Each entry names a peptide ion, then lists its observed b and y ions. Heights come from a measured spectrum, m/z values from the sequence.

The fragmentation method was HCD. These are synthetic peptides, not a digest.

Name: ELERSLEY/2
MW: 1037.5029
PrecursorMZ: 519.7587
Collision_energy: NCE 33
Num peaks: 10
182.081 100 y_1
243.134 6 b_2
311.124 3 y_2
528.278 7 b_4
615.310 21 b_5
667.341 11 y_5
728.394 27 b_6
796.384 40 y_6
857.436 50 b_7
909.468 5 y_7

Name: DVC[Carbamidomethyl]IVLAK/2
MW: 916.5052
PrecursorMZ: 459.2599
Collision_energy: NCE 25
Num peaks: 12
147.113 3 y_1
215.103 24 b_2
218.150 6 y_2
331.234 9 y_3
352.212 28 y_6++
375.133 10 b_3
401.746 4 y_7++
430.302 12 y_4
488.217 3 b_4
543.386 21 y_5
587.286 2 b_5
703.417 100 y_6

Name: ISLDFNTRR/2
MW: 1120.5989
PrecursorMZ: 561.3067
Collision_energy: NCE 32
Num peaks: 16
175.119 23 y_1
201.123 18 b_2
314.207 2 b_3
347.193 100 y_5++
404.707 7 y_6++
429.234 5 b_4
432.268 2 y_3
461.249 13 y_7++
504.765 31 y_8++
546.311 6 y_4
693.379 5 y_5
791.393 17 b_7
808.406 6 y_6
921.490 3 y_7
947.495 9 b_8
1008.522 4 y_8